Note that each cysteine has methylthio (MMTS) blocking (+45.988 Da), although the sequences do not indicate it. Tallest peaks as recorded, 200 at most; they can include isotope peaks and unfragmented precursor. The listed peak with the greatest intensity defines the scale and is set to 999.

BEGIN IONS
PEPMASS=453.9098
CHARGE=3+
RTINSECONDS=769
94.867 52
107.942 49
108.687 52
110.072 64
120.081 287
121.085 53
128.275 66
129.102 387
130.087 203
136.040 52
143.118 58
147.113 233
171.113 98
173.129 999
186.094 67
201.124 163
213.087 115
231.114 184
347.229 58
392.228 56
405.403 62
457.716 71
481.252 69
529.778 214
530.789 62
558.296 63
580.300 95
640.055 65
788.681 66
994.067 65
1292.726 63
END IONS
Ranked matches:
1. SITPDQDKQSIK (highly likely, 90%)
Molecular formula: C57H98N16O22
Monoisotopic mass: 1358.7042 Da
Precursor mass error: +2.5 ppm
Explained intensity: 61%
Bonds covered: 5 of 11
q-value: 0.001
Neutral mass: 1358.708 Da
Stretches of unproven order: S1-I2, D5-Q9, S10-I11
Peak labels:
129.10	y1-H2O
130.09	y1-NH3
147.11	y1
173.13	a2
201.12	b2
213.09	int. PD
347.23	y3
481.25	y8 2+
529.78	y9 2+
580.30	y10 2+

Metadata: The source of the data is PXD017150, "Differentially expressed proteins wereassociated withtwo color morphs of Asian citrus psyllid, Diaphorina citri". Sampled organism(s): Diaphorina citri. The digest was prepared with trypsin. The data come from Q Exactive.